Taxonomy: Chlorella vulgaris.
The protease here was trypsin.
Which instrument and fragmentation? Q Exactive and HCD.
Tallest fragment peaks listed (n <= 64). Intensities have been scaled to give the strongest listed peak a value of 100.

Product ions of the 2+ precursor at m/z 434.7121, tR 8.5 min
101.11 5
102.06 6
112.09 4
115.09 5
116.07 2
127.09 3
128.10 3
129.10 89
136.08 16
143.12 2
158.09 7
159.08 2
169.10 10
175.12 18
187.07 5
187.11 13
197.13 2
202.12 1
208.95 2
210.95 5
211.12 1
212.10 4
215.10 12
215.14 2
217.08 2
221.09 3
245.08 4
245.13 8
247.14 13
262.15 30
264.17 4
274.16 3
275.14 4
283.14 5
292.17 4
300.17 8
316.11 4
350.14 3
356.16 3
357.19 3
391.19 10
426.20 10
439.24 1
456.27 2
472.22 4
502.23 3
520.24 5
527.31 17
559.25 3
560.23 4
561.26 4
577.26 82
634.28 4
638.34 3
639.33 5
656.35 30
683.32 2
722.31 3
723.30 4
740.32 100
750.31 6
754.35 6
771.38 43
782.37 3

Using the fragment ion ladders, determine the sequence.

With m/z 434.7121 and charge 2+, the precursor has a neutral mass of 867.410 Da.

Reading from the C-terminal end, the y series starts at water plus a proton (19.018):
y1 175.12: +156.10 = R
y2 262.15: +87.03 = S
y3 391.19: +129.04 = E
y4 520.24: +129.05 = E
y5 577.26: +57.02 = G
y6 740.32: +163.06 = Y
MH+ exceeds the last y ion by 128.10, corresponding to K

The matched peptide is KYGEESR, calculated mass 867.409 Da.

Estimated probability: 99%
Annotated peaks:
* 175.12 = y1
* 262.15 = y2
* 391.19 = y3
* 520.24 = y4
* 577.26 = y5
* 740.32 = y6
* 292.17 = b2
* 158.09 = y1-NH3
* 245.13 = y2-NH3
* 502.23 = y4-H2O
* 559.25 = y5-H2O
* 560.23 = y5-NH3
* 722.31 = y6-H2O
* 723.30 = y6-NH3
* 274.16 = b2-H2O
* 275.14 = b2-NH3
* 101.11 = a1
* 264.17 = a2
* 426.20 = precursor-NH3 2+
* 159.08 = int(GE-CO)
* 187.07 = int(GE)
* 217.08 = int(ES)
* 221.09 = int(YG)
* 316.11 = int(GEE)
* 350.14 = int(YGE)
* 102.06 = E immonium
* 112.09 = R-NH3 immonium
* 136.08 = Y immonium